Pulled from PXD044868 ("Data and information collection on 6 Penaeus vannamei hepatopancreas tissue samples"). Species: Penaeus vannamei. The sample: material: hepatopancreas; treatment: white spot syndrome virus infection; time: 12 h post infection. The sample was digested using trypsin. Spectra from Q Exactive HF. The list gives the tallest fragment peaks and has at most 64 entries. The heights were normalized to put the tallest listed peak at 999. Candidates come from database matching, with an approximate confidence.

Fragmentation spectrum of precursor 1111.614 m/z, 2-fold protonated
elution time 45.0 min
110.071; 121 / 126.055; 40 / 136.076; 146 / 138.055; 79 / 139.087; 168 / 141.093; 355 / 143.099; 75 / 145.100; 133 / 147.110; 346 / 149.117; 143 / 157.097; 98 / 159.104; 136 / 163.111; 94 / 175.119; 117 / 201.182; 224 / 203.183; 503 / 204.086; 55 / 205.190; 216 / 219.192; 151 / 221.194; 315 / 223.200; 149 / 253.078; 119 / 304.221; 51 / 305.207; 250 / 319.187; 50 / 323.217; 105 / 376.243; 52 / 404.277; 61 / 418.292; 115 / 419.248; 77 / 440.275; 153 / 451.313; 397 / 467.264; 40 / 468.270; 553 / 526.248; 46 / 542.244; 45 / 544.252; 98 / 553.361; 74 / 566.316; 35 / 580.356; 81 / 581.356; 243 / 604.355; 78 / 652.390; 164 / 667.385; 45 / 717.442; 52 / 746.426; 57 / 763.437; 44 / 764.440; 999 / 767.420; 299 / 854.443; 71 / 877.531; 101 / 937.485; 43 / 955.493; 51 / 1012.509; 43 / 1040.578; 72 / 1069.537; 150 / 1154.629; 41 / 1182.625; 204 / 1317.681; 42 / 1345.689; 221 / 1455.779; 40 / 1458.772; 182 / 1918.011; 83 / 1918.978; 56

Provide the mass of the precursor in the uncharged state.
From (m/z − 1.00728) × 2 we get 2221.213 Da.

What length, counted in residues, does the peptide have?
Peptide length = 15 residues.

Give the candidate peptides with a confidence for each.
* [iTRAQ8plex]-YLADSTGGLYIPSEK[iTRAQ8plex] (confidence 99%)

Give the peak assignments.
{"y4": 764.440, "b1": 468.270, "y1": 451.313, "b4": 767.420, "b2": 581.356, "b10": 1345.689, "b9": 1182.625, "b11": 1458.772, "b3": 652.390, "a1": 440.275, "b8": 1069.537, "immonium Y": 136.076, "y5": 877.531, "y2": 580.356, "a2": 553.361, "y6": 1040.578, "b5": 854.443, "y4-H2O": 746.426, "b6": 955.493, "y3": 667.385, "b7": 1012.509, "b6-H2O": 937.485, "a10": 1317.681, "a9": 1154.629, "y11": 1455.779}